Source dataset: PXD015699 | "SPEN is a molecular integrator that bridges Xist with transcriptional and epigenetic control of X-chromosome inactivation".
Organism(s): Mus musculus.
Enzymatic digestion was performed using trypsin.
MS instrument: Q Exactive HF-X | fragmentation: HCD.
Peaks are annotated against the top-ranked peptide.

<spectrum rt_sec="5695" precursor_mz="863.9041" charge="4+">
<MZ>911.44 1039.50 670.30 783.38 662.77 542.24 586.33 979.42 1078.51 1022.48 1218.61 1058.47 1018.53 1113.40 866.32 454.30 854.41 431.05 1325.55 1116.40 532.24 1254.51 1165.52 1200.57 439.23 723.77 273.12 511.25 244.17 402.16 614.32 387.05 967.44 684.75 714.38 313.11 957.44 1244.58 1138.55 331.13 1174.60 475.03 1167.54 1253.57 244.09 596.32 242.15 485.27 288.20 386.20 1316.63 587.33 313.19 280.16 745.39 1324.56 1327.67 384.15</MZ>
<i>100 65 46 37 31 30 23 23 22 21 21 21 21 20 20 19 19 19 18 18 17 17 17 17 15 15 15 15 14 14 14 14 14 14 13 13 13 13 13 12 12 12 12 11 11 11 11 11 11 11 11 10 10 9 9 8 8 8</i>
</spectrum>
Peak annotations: 439.23 -> y3; 542.24 -> y4; 670.30 -> y5; 783.38 -> y6; 854.41 -> y7; 911.44 -> y8; 1039.50 -> y9; 1138.55 -> y10; 1200.57 -> y21^2+; 1167.54 -> b11; 1022.48 -> y9-NH3; 511.25 -> y9-H2O^2+; 280.16 -> b3-H2O; 242.15 -> int. GAL; 273.12 -> int. GNT; 313.19 -> int. ALQ; 386.20 -> int. GNTL; 532.24 -> int. PTFAD
Best hit: ISPTFADAYSNMGNTLKEMQDVQGALQCYTR (prob. 0.90)
Modifications: none
Elemental formula: C147H230N40O50S3
Calculated monoisotopic mass: 3451.5847 Da
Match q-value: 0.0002
From protein: UDP-N-acetylglucosamine--peptide N-acetylglucosaminyltransferase 110 kDa subunit (Ogt, Q8CGY8)
Protein positions: 390-420
Protein's organism: Mus musculus
Neutral mass: 3451.587 Da
Order not fixed by the main ion series: I1-S10, M12-D21, Y29-R31